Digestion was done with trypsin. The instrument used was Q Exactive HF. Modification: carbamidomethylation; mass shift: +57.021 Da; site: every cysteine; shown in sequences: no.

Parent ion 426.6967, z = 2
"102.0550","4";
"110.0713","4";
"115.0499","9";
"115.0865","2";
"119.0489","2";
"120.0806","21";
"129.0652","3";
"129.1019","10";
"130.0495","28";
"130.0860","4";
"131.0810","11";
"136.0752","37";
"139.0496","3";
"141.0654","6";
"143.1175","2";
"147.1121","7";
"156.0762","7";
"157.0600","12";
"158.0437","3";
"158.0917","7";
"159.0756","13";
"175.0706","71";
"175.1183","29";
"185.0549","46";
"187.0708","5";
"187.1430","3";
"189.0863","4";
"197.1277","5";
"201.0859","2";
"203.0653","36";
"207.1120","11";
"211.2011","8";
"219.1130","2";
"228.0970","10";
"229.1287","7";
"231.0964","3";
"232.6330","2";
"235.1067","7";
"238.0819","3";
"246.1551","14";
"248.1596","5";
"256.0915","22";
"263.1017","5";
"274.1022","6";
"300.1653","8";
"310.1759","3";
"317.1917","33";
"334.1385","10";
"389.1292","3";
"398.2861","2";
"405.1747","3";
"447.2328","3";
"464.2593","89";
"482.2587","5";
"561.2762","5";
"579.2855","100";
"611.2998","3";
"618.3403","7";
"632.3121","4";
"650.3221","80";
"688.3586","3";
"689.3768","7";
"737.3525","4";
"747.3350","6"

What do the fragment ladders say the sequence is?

Precursor at m/z 426.6967 and 2+, hence neutral mass 851.379 Da.

y ladder (C-terminus first), start = water + proton (19.018):
y1 175.1183: +156.1005 = R
y2 246.1551: +71.0368 = A
y3 317.1917: +71.0366 = A
y4 464.2593: +147.0676 = F
y5 579.2855: +115.0262 = D
y6 650.3221: +71.0366 = A
y7 737.3525: +87.0304 = S
Step from the last y ion to MH+: 115.03 = D

b ions, from the N-terminus, starting at a proton (1.007):
b2 203.0653: +202.0580 = maybe A + M, or D + S; order not shown
b3 274.1022: +71.0369 = A
b4 389.1292: +115.0270 = D

The match is DSADFAAR (calculated mass 851.377 Da).

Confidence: almost certain
Annotation: y5 (579.29); y4 (464.26); y6 (650.32); a2 (175.07); b2-H2O (185.05); b2 (203.07); y3 (317.19); y1 (175.12); b3-H2O (256.09); F immonium (120.08); y2 (246.16); internal-SA (159.08); internal-SA-CO (131.08); internal-ADF (334.14); y3-NH3 (300.17); y1-NH3 (158.09); y2-NH3 (229.13); internal-DF-CO (235.11); internal-SA-H2O (141.07); b3 (274.10); y5-H2O (561.28); internal-AD (187.07); internal-DF (263.10); y6-H2O (632.31); y7 (737.35); internal-ADFA (405.17); y4-NH3 (447.23); b4 (389.13); y4 2+ (232.63); internal-FA (219.11)